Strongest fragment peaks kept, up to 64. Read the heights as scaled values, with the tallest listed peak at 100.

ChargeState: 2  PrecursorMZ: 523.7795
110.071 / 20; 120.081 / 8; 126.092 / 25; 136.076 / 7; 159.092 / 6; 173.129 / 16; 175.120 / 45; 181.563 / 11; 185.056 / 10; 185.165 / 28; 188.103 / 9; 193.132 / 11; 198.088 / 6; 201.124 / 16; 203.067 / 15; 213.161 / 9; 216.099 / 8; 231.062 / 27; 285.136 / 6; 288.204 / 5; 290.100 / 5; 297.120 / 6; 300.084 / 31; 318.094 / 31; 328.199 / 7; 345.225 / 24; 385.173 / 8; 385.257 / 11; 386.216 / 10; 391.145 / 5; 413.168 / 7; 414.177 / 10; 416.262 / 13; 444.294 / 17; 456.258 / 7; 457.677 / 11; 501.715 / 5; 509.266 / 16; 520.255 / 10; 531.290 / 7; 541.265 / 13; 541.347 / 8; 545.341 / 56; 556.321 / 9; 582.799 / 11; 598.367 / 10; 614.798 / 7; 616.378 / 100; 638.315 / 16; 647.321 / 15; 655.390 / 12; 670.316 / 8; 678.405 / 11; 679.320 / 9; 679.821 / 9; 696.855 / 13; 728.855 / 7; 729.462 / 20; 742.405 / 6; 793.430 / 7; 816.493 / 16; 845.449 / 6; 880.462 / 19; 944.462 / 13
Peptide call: DDSLATVK[Acetyl]R
Posterior probability: 0.99
Mods: acetylation on K8
Chemical formula: C43H75N13O17
Precursor error: +3.9 ppm
Intensity explained: 50%
Backbone bonds with an ion: 7 of 8
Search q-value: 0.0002
Taxon: Saccharomyces cerevisiae
Precursor neutral mass: 1045.544 Da
Stretches of unproven order: none
Peak identities:
110.071 / 20 ?; 120.081 / 8 ?; 126.092 / 25 imm. K(ac)-NH3; 136.076 / 7 ?; 159.092 / 6 ?; 173.129 / 16 internal-SL-CO; 175.120 / 45 y1; 181.563 / 11 ?; 185.056 / 10 ?; 185.165 / 28 ?; 188.103 / 9 ?; 193.132 / 11 ?; 198.088 / 6 ?; 201.124 / 16 internal-SL; 203.067 / 15 a2; 213.161 / 9 ?; 216.099 / 8 ?; 231.062 / 27 b2; 285.136 / 6 ?; 288.204 / 5 ?; 290.100 / 5 a3; 297.120 / 6 ?; 300.084 / 31 b3-H2O; 318.094 / 31 b3; 328.199 / 7 y2-NH3; 345.225 / 24 y2; 385.173 / 8 ?; 385.257 / 11 ?; 386.216 / 10 ?; 391.145 / 5 ?; 413.168 / 7 b4-H2O; 414.177 / 10 ?; 416.262 / 13 ?; 444.294 / 17 y3; 456.258 / 7 ?; 457.677 / 11 ?; 501.715 / 5 ?; 509.266 / 16 ?; 520.255 / 10 ?; 531.290 / 7 ?; 541.265 / 13 ?; 541.347 / 8 ?; 545.341 / 56 y4; 556.321 / 9 ?; 582.799 / 11 ?; 598.367 / 10 y5-H2O; 614.798 / 7 ?; 616.378 / 100 y5; 638.315 / 16 ?; 647.321 / 15 ?; 655.390 / 12 ?; 670.316 / 8 ?; 678.405 / 11 ?; 679.320 / 9 ?; 679.821 / 9 ?; 696.855 / 13 ?; 728.855 / 7 ?; 729.462 / 20 y6; 742.405 / 6 ?; 793.430 / 7 ?; 816.493 / 16 y7; 845.449 / 6 ?; 880.462 / 19 ?; 944.462 / 13 ?

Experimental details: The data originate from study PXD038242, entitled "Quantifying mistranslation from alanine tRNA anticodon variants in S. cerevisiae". The sample material stems from Saccharomyces cerevisiae. Experimental condition: material: cells; medium: medium lacking leucine and uracil. The proteins were cleaved with trypsin. The mass spectrometer used was Orbitrap Eclipse, with HCD as the fragmentation method.